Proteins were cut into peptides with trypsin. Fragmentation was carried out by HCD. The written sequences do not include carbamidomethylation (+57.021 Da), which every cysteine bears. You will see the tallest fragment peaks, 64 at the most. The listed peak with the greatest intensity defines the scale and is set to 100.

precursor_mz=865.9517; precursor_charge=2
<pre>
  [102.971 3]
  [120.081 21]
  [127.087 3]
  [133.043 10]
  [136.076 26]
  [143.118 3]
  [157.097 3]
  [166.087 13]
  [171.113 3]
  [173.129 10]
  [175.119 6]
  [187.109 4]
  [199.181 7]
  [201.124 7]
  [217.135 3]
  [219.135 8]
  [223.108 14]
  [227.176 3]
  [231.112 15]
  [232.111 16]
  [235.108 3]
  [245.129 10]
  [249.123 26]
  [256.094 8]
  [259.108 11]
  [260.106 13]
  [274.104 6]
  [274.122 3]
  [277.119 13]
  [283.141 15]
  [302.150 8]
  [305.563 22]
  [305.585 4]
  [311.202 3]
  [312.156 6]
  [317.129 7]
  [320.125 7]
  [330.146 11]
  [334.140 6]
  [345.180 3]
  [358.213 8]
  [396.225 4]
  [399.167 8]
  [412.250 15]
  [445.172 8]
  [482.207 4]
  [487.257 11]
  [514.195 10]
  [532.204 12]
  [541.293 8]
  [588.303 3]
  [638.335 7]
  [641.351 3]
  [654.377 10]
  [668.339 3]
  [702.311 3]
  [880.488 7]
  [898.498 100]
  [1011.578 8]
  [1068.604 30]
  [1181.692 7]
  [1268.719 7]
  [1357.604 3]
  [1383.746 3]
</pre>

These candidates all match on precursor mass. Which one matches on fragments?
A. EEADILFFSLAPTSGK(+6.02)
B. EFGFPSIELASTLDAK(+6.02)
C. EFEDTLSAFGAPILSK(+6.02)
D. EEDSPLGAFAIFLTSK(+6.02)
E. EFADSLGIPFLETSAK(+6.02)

EFADSLGIPFLETSAK(+6.02), labeled E.

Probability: 0.99
Peak assignments:
F immonium: 120.081
int. LG-CO: 143.118
int. LG: 171.113
int. SL-CO: 173.129
int. SL: 201.124
int. PF-CO: 217.135
int. PF: 245.129
a(2)+: 249.123
int. ADS-H2O: 256.094
b(2)-H2O+: 259.108
int. ADS: 274.104
b(2)+: 277.119
y(3)+: 311.202
b(3)-H2O+: 330.146
int. FAD: 334.140
int. IPF: 358.213
y(4)+: 412.250
b(4)-H2O+: 445.172
int. PFLE: 487.257
b(5)-H2O+: 532.204
y(5)+: 541.293
int. PFLET: 588.303
y(6)+: 654.377
b(7)-H2O+: 702.311
y(8)-H2O+: 880.488
y(8)+: 898.498
y(9)+: 1011.578
y(10)+: 1068.604
y(11)+: 1181.692
y(12)+: 1268.719
y(13)+: 1383.746